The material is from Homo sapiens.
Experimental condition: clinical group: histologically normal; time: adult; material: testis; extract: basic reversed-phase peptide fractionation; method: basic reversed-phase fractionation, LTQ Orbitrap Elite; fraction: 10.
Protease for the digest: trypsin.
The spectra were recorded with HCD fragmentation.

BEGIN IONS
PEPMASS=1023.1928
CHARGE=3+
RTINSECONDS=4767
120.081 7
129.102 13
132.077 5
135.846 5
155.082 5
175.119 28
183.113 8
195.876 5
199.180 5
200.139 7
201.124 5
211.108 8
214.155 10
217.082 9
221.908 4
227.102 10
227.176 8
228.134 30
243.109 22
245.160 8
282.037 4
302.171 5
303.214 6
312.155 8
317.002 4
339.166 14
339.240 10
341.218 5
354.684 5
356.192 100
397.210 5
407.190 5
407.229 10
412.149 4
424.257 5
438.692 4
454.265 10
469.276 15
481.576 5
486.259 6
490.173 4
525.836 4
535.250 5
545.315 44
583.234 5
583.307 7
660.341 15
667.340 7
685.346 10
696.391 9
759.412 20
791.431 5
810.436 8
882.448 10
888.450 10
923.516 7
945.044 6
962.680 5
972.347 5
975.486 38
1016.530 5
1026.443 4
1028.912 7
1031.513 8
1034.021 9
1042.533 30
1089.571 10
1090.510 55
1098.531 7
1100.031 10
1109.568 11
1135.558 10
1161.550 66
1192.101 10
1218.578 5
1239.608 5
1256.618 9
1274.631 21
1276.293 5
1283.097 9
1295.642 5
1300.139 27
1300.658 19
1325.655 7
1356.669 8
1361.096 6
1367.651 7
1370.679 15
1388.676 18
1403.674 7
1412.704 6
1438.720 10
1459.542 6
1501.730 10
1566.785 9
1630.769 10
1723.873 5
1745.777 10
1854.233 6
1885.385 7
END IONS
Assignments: 175.119 [y1 +R] | 303.214 [y2 +K] | 545.315 [y4 +NQ] | 660.341 [y5 +D] | 759.412 [y6 +V] | 888.450 [y7 +E] | 975.486 [y8 +S] | 1090.510 [y9 +D] | 1161.550 [y10 +A] | 1274.631 [y11 +L] | 1388.676 [y12 +N] | 1042.533 [y18++] | 1135.558 [y20++ +AD] | 1192.101 [y21++ +L] | 1256.618 [y22++ +E] | 1300.139 [y23++ +S] | 228.134 [b2 +IN] | 356.192 [b3 +Q] | 469.276 [b4 +L] | 685.346 [b6 +SE] | 1566.785 [b14] | 1370.679 [y12-H2O] | 1034.021 [y18-NH3++] | 211.108 [b2-NH3] | 339.166 [b3-NH3] | 667.340 [b6-H2O] | 1438.720 [b26-NH3++] | 200.139 [a2] | 183.113 [internal-LS-H2O] | 201.124 [internal-LS] | 217.082 [internal-SE] | 243.109 [internal-NQ] | 339.240 [internal-PLK] | 341.218 [internal-LNL] | 397.210 [internal-LADP] | 454.265 [internal-DPLK] | 486.259 [internal-LKDE] | 583.307 [internal-PLKDE] | 696.391 [internal-PLKDEL]
Suggested sequence: INQLSELADPLKDELNLADSEVDNQKR
Probability correct: 99%
Also possible: none in contention
Modifications: none
Elemental formula: C129H215N37O49
Calculated monoisotopic mass: 3066.5469 Da
Precursor error: +3.1 ppm
Explained intensity: 64%
Protein: Structural maintenance of chromosomes protein 6 (SMC6, Q96SB8)
Neutral mass: 3066.557 Da
Order not shown by the fragments: I1-N2, A8-D9, P10-E14, N24-Q25